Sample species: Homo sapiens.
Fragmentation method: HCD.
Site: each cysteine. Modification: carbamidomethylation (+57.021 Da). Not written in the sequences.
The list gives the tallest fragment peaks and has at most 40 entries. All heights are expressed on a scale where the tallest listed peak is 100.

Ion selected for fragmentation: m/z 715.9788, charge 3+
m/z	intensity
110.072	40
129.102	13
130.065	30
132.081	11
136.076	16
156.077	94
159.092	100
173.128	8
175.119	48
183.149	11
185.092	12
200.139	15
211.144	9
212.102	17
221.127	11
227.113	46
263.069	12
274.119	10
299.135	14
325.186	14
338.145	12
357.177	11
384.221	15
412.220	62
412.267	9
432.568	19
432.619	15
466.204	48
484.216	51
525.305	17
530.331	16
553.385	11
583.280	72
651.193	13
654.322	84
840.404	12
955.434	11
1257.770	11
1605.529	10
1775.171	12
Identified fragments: y1 at 156.08, y2 at 227.11, y4 at 484.22, y5 at 583.28, y6 at 654.32, y7 at 840.40, y8 at 955.43, b2 at 185.09, b3 at 299.14, b4 at 412.22, b5 at 525.31, y3-NH3 at 338.15, y4-H2O at 466.20, PN internal at 212.10, DM(ox) internal at 263.07, PNI internal at 325.19, VEQ internal at 357.18, H immonium at 110.07, W immonium at 159.09
Candidates, best first: {"SPNIIMSDADM(ox)DWAVEQAH": 0.60, "SPNIIM(ox)SDADMDWAVEQAH": 0.40}
Too few site-determining ions to place the modification firmly.
Protein's organism: Homo sapiens